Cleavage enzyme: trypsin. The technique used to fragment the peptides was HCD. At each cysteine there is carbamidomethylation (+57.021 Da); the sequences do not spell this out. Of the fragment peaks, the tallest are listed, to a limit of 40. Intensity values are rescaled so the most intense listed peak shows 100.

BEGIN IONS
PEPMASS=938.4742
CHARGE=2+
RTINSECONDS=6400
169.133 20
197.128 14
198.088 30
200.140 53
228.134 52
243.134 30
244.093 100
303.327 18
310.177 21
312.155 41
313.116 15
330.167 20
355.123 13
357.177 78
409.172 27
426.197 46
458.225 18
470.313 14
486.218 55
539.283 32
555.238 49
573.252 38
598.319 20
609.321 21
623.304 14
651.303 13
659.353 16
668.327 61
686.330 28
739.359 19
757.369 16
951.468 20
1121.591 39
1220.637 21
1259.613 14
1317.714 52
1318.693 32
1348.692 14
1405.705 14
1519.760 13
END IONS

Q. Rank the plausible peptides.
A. NLEDSPVGLENVALDYK
Match confidence: firm
Competing matches: none close

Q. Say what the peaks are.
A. a2 (200.140), b2 (228.134), y2 (310.177), b3 (357.177), y5 (609.321), y12^2 (659.353), y8 (951.468), y10 (1121.591), y11 (1220.637), y12 (1317.714), y14 (1519.760)

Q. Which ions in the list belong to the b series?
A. b2 and b3.

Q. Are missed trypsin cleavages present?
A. No site was missed.

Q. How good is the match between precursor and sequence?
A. Using the theoretical m/z of 938.4704, one obtains an error of +4.1 ppm.

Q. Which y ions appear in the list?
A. y2, y5, y8, y10, y11, y12 and y14.